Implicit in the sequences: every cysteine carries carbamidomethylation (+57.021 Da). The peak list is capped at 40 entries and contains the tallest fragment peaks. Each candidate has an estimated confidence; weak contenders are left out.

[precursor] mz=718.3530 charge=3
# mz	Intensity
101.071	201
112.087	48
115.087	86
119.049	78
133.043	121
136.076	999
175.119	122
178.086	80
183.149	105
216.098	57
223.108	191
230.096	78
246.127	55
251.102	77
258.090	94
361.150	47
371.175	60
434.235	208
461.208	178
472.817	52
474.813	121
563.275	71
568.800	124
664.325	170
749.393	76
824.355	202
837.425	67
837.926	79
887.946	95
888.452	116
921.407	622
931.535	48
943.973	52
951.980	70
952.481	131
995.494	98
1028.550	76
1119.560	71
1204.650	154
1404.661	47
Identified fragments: 175.119 y1 +R, 434.235 y4 +GTT, 563.275 y5 +E, 664.325 y6 +T, 824.355 y7 +C, 921.407 y8 +P, 461.208 y8^2, 1404.661 y12, 837.425 y14^2 +LR, 887.946 y15^2 +T, 951.980 y16^2 +Q, 995.494 y17^2 +S, 251.102 b2 +YS, 749.393 b6, 1119.560 b9 +PIC, 361.150 b3-H2O, 223.108 a2, 216.098 SQ internal, 230.096 PC-CO internal, 258.090 PC internal, 371.175 PIC internal, 101.071 imm. Q, 112.087 imm. R-NH3, 133.043 imm. C(cam), 136.076 imm. Y, 837.926 y14^2 iso1, 888.452 y15^2 iso1, 952.481 y16^2 iso1
Best match: YSQTLRPICLPCTEGTTR, 0.99
Formula: C90H149N27O30S2; Error: -1.5 ppm; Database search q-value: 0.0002; Observed mass: 2152.037 Da; Stretches of unproven order: L5-R6, P7-C9, G15-T17

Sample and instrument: Origin (species): Rattus norvegicus. Sample conditions: method: nanoLC-MS/MS, data-dependent acquisition, label-free. The protease here was trypsin.